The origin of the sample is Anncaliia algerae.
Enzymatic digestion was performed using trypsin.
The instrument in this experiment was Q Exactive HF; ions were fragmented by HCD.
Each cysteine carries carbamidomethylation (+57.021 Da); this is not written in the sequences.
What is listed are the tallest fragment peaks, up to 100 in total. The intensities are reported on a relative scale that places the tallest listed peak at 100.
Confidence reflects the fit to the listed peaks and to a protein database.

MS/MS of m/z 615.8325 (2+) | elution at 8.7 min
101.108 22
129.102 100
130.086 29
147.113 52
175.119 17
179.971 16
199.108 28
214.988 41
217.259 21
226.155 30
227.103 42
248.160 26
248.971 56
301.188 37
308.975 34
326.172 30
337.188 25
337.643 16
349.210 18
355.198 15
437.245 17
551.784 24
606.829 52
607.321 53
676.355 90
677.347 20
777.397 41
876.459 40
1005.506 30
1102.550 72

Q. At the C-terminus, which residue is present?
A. Lysine [K].

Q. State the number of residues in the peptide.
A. The peptide has 11 residues.

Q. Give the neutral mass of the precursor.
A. 1229.650 Da. Working: subtract the proton mass 1.00728 from the m/z, then multiply by 2.

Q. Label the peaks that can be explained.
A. {"y1 +K": 147.113, "y2 +T": 248.160, "y3 +T": 349.210, "y6 +PTE": 676.355, "y7 +T": 777.397, "y8 +V": 876.459, "y9 +E": 1005.506, "y10 +P": 1102.550, "y10^2+": 551.784, "b2 +KP": 226.155, "b3 +E": 355.198, "y1-18": 129.102, "y1-17": 130.086, "b3-18": 337.188, "a1": 101.108, "precursor-18^2+": 606.829, "precursor-17^2+": 607.321, "int TP": 199.108, "int PE": 227.103, "int PEV": 326.172}

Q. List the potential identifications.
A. KPEVTPTETTK, firm, 99%

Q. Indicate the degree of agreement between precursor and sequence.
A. Calculation gives m/z 615.8324, hence an error of +0.1 ppm.

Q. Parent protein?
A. Polar tube protein 2 (H312_03393, A0A059EWU7), residues 292 to 302.